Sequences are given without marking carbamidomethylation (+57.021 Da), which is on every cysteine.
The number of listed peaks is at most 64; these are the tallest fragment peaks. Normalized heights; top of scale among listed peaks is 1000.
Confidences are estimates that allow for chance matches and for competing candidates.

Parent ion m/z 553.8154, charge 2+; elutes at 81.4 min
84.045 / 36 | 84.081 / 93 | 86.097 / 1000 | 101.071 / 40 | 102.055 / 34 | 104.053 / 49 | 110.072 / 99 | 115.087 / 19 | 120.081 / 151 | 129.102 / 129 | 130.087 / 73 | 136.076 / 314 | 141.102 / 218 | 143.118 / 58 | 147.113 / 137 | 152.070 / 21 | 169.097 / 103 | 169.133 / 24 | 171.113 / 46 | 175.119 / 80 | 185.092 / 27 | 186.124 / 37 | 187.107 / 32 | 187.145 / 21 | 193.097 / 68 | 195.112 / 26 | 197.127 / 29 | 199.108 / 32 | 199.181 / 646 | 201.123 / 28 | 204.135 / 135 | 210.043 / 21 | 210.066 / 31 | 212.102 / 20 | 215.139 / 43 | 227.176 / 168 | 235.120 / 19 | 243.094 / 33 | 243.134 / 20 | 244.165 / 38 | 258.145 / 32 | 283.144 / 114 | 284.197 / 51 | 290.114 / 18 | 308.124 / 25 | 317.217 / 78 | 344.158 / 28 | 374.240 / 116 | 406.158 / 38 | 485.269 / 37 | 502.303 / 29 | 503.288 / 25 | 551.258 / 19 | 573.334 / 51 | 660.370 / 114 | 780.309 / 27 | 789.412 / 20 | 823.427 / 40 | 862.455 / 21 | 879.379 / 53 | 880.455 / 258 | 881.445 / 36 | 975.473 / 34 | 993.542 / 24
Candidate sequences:
* LLGYSAQGLGK (secure, 99%)
PTMs: none | Molecular formula: C50H83N13O15 | Mass error: +2.8 ppm | Cleavages seen: 10 of 10 | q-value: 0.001 | Precursor neutral mass: 1105.616 Da | Termini: one end was not made by the enzyme | Order not fixed by the main ion series: none
What each peak is: 84.045 [immonium Q-17], 84.081 [immonium K-17], 86.097 [immonium L/I], 101.071 [immonium Q], 129.102 [y1-18], 130.087 [y1-17], 136.076 [immonium Y], 143.118 [int LG-28], 147.113 [y1], 171.113 [int LG], 186.124 [y2-18], 187.107 [y2-17], 199.181 [a2], 204.135 [y2], 227.176 [b2], 284.197 [b3], 290.114 [int GYS-18], 308.124 [int GYS], 317.217 [y3], 344.158 [int SAQG], 374.240 [y4], 485.269 [y5-17], 502.303 [y5], 573.334 [y6], 660.370 [y7], 823.427 [y8], 862.455 [y9-18], 880.455 [y9], 993.542 [y10]

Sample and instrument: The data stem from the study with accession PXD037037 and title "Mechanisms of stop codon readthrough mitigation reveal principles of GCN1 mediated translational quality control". Organisms in this study: Caenorhabditis elegans and Homo sapiens. Enzyme: trypsin. Setup: Q Exactive HF, HCD.